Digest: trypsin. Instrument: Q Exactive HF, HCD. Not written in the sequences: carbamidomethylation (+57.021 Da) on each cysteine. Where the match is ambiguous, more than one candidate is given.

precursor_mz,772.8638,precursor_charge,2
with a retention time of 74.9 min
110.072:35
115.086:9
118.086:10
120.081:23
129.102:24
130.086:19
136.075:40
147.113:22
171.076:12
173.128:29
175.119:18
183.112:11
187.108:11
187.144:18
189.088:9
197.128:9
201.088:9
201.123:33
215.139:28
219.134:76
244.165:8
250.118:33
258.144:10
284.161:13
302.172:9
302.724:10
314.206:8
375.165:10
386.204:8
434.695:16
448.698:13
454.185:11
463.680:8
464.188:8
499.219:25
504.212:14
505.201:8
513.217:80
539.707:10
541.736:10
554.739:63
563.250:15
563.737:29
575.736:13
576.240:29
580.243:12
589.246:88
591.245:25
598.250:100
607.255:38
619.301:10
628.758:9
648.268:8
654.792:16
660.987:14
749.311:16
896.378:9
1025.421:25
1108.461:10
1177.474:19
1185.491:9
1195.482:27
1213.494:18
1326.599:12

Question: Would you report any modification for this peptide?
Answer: None.

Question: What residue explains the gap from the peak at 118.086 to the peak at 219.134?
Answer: The residue matching the gap of 101.048 is threonine (T), residue mass 101.048.

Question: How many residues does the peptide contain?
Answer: Length: 14 residues.

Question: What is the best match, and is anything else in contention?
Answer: VGCHHGTFETSLTV [0.99]

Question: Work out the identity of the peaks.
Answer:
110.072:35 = imm H
115.086:9 = ?
118.086:10 = y1
120.081:23 = imm F
129.102:24 = a2
130.086:19 = ?
136.075:40 = ?
147.113:22 = ?
171.076:12 = int(TS-H2O)
173.128:29 = ?
175.119:18 = ?
183.112:11 = ?
187.108:11 = ?
187.144:18 = int(LT-CO)
189.088:9 = int(TS)
197.128:9 = int(LT-H2O)
201.088:9 = ?
201.123:33 = y2-H2O
215.139:28 = int(LT)
219.134:76 = y2
244.165:8 = ?
250.118:33 = ?
258.144:10 = ?
284.161:13 = int(TSL-H2O)
302.172:9 = int(TSL)
302.724:10 = ?
314.206:8 = y3-H2O
375.165:10 = b7²⁺
386.204:8 = ?
434.695:16 = ?
448.698:13 = b8²⁺
454.185:11 = b4
463.680:8 = ?
464.188:8 = ?
499.219:25 = ?
504.212:14 = b9-H2O²⁺
505.201:8 = ?
513.217:80 = b9²⁺
539.707:10 = ?
541.736:10 = ?
554.739:63 = b10-H2O²⁺
563.250:15 = a5
563.737:29 = b10²⁺
575.736:13 = ?
576.240:29 = ?
580.243:12 = ?
589.246:88 = ?
591.245:25 = b5
598.250:100 = b11-H2O²⁺
607.255:38 = b11²⁺
619.301:10 = ?
628.758:9 = ?
648.268:8 = b6
654.792:16 = b12-H2O²⁺
660.987:14 = ?
749.311:16 = b7
896.378:9 = b8
1025.421:25 = b9
1108.461:10 = b10-H2O
1177.474:19 = ?
1185.491:9 = ?
1195.482:27 = b11-H2O
1213.494:18 = b11
1326.599:12 = b12

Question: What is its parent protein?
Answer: Conserved secreted protein (stha-3, Q9XWS6, Caenorhabditis elegans), residues 152 to 165.

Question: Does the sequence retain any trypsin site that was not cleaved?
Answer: None present.

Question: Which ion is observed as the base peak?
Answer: That peak, m/z 598.250, is b11-H2O²⁺: the first 11 residues (VGCHHGTFETS), charge 2+ after loss of water.